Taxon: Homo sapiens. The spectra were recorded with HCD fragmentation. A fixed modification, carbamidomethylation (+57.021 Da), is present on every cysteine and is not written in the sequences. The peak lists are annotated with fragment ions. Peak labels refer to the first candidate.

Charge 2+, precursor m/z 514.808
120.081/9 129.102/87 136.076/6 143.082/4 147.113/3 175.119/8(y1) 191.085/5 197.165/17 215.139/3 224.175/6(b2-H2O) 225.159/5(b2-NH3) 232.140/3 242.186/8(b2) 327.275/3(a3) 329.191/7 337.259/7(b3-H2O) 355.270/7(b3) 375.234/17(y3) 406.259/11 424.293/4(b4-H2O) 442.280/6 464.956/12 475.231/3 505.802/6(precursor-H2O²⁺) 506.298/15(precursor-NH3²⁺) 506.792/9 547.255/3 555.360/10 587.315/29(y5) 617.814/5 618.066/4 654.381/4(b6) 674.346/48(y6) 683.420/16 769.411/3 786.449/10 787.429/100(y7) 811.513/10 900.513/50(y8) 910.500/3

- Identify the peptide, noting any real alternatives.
  KLLSPDSIR
Match confidence: 99%